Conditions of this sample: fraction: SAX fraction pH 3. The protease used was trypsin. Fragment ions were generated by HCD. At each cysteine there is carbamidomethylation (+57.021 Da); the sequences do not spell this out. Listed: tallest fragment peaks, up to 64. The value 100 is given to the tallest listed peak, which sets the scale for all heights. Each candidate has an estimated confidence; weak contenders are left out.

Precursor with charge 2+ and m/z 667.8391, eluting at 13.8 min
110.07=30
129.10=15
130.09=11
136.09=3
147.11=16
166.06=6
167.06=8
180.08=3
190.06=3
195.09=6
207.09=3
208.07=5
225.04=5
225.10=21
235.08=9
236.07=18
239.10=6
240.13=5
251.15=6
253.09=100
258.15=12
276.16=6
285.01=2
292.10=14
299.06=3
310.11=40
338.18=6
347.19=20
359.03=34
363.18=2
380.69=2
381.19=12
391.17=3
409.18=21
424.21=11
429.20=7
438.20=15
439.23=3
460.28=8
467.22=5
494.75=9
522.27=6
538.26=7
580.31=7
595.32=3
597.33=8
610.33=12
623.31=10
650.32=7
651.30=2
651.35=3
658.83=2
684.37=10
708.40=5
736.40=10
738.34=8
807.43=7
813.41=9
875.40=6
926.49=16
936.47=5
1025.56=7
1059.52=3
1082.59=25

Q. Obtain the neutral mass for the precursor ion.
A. Result 1333.664 Da; calc: (m/z − 1.00728) × 2.

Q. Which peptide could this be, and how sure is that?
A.
1. DHGVLESHLAEK (99%)

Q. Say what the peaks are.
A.
* 110.07 = immonium H
* 129.10 = y1-H2O
* 130.09 = y1-NH3
* 147.11 = y1
* 195.09 = internal HG
* 225.10 = a2
* 235.08 = b2-H2O
* 251.15 = internal HL
* 253.09 = b2
* 258.15 = y2-H2O
* 276.16 = y2
* 292.10 = b3-H2O
* 310.11 = b3
* 338.18 = internal SHL
* 347.19 = y3
* 381.19 = a4
* 391.17 = b4-H2O
* 409.18 = b4
* 429.20 = b8-H2O^2+
* 438.20 = b8^2+
* 460.28 = y4
* 467.22 = internal LESH
* 494.75 = b9^2+
* 522.27 = b5
* 580.31 = y5-NH3
* 597.33 = y5
* 610.33 = y11^2+
* 623.31 = a6
* 651.30 = b6
* 658.83 = precursor-H2O^2+
* 684.37 = y6
* 738.34 = b7
* 813.41 = y7
* 875.40 = b8
* 926.49 = y8
* 1025.56 = y9
* 1059.52 = b10
* 1082.59 = y10

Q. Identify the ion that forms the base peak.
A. The m/z 253.09 peak is b2, meaning the first 2 residues (DH), charge 1+.